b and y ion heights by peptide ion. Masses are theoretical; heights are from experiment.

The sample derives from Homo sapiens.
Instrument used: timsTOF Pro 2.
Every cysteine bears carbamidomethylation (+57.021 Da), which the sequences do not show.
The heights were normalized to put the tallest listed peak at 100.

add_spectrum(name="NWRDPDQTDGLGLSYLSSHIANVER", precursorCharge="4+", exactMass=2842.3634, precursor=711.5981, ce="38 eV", mz_array=[304.162, 392.672, 403.230, 419.730, 456.702, 457.231, 506.762, 507.225, 517.273, 563.304, 572.258, 588.310, 593.250, 644.836, 649.792, 669.310, 688.352, 701.394, 744.894, 773.405, 784.337, 829.947, 838.453, 858.457, 912.396, 915.971, 925.485, 966.495, 1012.517, 1013.444, 1125.601, 1128.470, 1185.492, 1272.128, 1288.664, 1375.696], intensity_array=[50, 33, 51, 38, 37, 31, 61, 43, 50, 81, 38, 40, 33, 55, 43, 24, 72, 22, 65, 55, 39, 49, 28, 37, 86, 30, 26, 35, 100, 24, 21, 29, 23, 4, 33, 28], ann=["y2", "b6^2", "y3", "y7^2", "b7^2", "b3", "y9^2", "b8^2", "y4", "y10^2", "b4", "y5", "b10^2", "y11^2", "b11^2", "b5", "y12^2", "y6", "y13^2", "y14^2", "b6", "y15^2", "y7", "y16^2", "b7", "y17^2", "y8", "y18^2", "y9", "b8", "y10", "b9", "b10", "y23^2", "y11", "y12"])

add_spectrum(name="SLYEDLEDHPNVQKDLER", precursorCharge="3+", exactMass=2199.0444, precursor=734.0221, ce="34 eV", mz_array=[201.123, 364.187, 417.246, 493.229, 532.273, 549.799, 608.256, 618.328, 660.367, 675.842, 721.340, 740.363, 788.426, 796.905, 854.418, 918.940, 948.952, 965.410, 1000.471, 1098.590, 1102.469, 1313.564], intensity_array=[39, 45, 64, 11, 14, 32, 29, 29, 67, 64, 23, 28, 42, 34, 39, 19, 43, 40, 100, 28, 31, 4], ann=["b2", "b3", "y3", "b4", "y4", "y9^2", "b5", "y10^2", "y5", "y11^2", "b6", "y12^2", "y6", "y13^2", "y14^2", "y15^2", "b16^2", "b8", "y16^2", "y9", "b9", "b11"])

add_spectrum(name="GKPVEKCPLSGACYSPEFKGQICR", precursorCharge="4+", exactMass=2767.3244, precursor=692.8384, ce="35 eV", mz_array=[382.245, 448.234, 505.279, 567.790, 577.305, 612.824, 633.314, 692.838, 761.409, 836.882, 880.398, 908.477, 930.935, 936.940, 985.467, 1134.572, 1194.051, 1221.604, 1224.641], intensity_array=[57, 82, 80, 52, 47, 62, 52, 100, 41, 45, 99, 27, 50, 21, 62, 26, 58, 24, 27], ann=["b4", "y3", "b9^2", "y9^2", "b11^2", "b12^2", "y5", "y11^2", "y6", "y14^2", "y15^2", "y7", "b17^2", "y16^2", "y17^2", "y9", "y20^2", "y10", "b12"])

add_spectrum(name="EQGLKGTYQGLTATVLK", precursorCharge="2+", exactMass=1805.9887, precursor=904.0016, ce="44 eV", mz_array=[260.197, 359.265, 428.214, 460.313, 556.309, 613.330, 632.398, 714.378, 745.482, 930.562, 1093.625, 1175.605, 1194.673, 1251.694, 1347.690, 1379.789, 1660.891], intensity_array=[93, 52, 41, 100, 22, 53, 60, 51, 28, 20, 31, 28, 35, 43, 26, 7, 19], ann=["y2", "y3", "b4", "y4", "b5", "b6", "y6", "b7", "y7", "y9", "y10", "b11", "y11", "y12", "b13", "y13", "b16"])

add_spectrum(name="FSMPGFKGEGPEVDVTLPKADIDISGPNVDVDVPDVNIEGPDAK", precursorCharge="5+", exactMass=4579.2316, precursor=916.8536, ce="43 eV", mz_array=[487.251, 520.222, 577.788, 616.294, 729.378, 843.421, 896.435, 942.489, 981.450, 1057.516, 1154.569], intensity_array=[33, 75, 92, 41, 7, 65, 100, 43, 23, 48, 67], ann=["y5", "b5", "y11^2", "y6", "y7", "y8", "b17^2", "y9", "b9", "y10", "y11"])

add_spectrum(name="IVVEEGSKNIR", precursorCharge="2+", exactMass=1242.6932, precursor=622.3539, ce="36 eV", mz_array=[402.246, 530.341, 570.313, 617.373, 674.394, 714.367, 803.437, 932.480, 956.505, 1031.548, 1130.616], intensity_array=[47, 48, 44, 42, 43, 16, 53, 39, 41, 100, 41], ann=["y3", "y4", "b5", "y5", "y6", "b7", "y7", "y8", "b9", "y9", "y10"])

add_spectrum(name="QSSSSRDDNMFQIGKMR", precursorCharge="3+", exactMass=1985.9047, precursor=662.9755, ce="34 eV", mz_array=[434.254, 440.247, 489.200, 491.276, 554.720, 604.360, 628.254, 732.419, 755.866, 842.898, 863.349, 879.487, 886.414, 929.930, 977.392, 1010.527, 1108.432, 1124.570, 1239.597, 1255.501, 1383.559], intensity_array=[6, 55, 47, 62, 27, 38, 70, 100, 50, 15, 29, 57, 48, 68, 26, 25, 44, 34, 32, 19, 28], ann=["y3", "y7^2", "b9^2", "y4", "b10^2", "y5", "b11^2", "y6", "y12^2", "y14^2", "b8", "y7", "y15^2", "y16^2", "b9", "y8", "b10", "y9", "y10", "b11", "b12"])

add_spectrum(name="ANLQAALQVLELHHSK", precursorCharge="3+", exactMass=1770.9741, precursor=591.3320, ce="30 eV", mz_array=[299.171, 371.204, 427.230, 498.267, 508.263, 545.804, 569.304, 602.346, 621.347, 637.864, 673.383, 682.388, 737.412, 750.389, 793.954, 810.447, 863.473, 909.515, 962.542, 1090.600], intensity_array=[55, 52, 40, 56, 66, 57, 39, 57, 74, 32, 69, 46, 43, 29, 76, 7, 100, 56, 41, 26], ann=["b3", "y3", "b4", "b5", "y4", "y9^2", "b6", "y10^2", "y5", "y11^2", "y12^2", "b7", "y13^2", "y6", "y14^2", "b8", "y7", "b9", "y8", "y9"])

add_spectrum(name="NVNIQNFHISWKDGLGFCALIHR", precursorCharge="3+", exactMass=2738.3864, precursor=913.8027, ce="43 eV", mz_array=[609.383, 629.822, 693.869, 830.425, 967.474, 1080.558, 1086.052, 1158.073, 1258.636], intensity_array=[50, 100, 63, 55, 47, 47, 40, 83, 24], ann=["y5", "y11^2", "y12^2", "y14^2", "b8", "b9", "y18^2", "b20^2", "y11"])

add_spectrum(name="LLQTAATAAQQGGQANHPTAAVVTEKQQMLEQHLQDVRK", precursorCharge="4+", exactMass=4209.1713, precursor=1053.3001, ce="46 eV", mz_array=[355.234, 402.282, 456.282, 527.319, 598.356, 699.404, 758.452, 841.478, 1097.595, 1275.179, 1343.708, 1557.299], intensity_array=[22, 52, 29, 51, 100, 29, 25, 21, 22, 25, 29, 24], ann=["b3", "y3", "b4", "b5", "b6", "b7", "y6", "b9", "b11", "y22^2", "y23^2", "y28^2"])